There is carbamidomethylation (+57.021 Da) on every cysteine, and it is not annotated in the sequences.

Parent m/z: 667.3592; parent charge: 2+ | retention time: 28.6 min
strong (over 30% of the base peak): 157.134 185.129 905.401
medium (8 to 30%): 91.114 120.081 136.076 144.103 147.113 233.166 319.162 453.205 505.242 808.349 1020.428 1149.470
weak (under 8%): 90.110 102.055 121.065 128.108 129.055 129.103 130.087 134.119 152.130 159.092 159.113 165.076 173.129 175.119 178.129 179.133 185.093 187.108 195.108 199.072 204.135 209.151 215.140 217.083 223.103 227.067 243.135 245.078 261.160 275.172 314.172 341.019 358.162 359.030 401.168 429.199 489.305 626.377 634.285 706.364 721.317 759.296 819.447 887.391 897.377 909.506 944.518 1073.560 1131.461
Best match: IFENNQVTIAGK
Est. probability: 0.90
Modified residues: none
Elemental formula: C59H96N16O19
Mass error: +0.1 ppm
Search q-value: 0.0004
Peak labels: 147.113 y1, 204.135 y2, 275.172 y3, 489.305 y5, 944.518 y9, 1073.560 y10, 261.160 b2, 129.103 y1-H2O, 130.087 y1-NH3, 187.108 y2-NH3, 233.166 a2, 102.055 imm. E, 120.081 imm. F

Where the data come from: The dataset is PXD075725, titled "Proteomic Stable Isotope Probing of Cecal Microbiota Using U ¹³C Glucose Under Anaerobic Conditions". Sample conditions: organism: mouse cecal microbiota; treatment: 100% U-13C glucose labelling; medium: deoxygenated M9 medium with 0.3 g/L sodium thioglycolate; setting: anaerobic incubation. The protein sample was treated with trypsin for digestion. The instrument in this experiment was Orbitrap Fusion Lumos; ions were fragmented by HCD.